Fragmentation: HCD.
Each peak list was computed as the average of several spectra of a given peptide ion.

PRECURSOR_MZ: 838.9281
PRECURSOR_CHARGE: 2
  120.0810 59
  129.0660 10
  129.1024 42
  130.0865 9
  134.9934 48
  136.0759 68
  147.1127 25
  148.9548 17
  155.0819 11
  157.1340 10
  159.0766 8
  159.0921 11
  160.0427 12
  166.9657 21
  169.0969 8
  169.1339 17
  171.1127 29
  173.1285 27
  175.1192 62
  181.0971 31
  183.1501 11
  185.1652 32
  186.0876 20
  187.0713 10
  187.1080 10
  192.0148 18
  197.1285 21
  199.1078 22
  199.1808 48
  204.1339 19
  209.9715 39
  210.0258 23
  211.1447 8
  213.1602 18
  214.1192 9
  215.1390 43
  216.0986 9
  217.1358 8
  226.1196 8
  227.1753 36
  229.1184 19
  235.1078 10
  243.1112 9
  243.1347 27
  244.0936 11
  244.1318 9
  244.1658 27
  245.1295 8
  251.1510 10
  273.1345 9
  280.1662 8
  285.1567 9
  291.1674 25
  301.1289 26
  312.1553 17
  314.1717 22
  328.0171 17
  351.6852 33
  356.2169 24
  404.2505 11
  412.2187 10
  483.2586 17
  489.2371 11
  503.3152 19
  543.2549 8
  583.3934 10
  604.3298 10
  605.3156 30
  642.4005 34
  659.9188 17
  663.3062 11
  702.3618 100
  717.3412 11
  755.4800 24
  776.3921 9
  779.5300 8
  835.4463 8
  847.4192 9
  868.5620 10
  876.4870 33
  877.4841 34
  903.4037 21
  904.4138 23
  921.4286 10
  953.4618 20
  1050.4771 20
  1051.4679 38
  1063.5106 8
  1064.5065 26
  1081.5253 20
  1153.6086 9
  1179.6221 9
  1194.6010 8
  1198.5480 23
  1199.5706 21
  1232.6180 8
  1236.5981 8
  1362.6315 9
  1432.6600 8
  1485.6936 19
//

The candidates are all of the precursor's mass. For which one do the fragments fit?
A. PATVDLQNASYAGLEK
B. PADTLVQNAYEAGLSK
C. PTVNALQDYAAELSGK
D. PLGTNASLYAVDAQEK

PTVNALQDYAAELSGK, candidate C.

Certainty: confident
Ions assigned: {"y1-H2O": 129.10, "y1-NH3": 130.09, "immonium Y": 136.08, "y1": 147.11, "a2": 171.11, "b2-H2O": 181.10, "y2-NH3": 187.11, "b2": 199.11, "y2": 204.13, "b3-H2O": 280.17, "y3": 291.17, "y4": 404.25, "b4": 412.22, "b5": 483.26, "y6": 604.33, "y9": 953.46, "y10-H2O": 1063.51, "y10": 1081.53, "y11": 1194.60}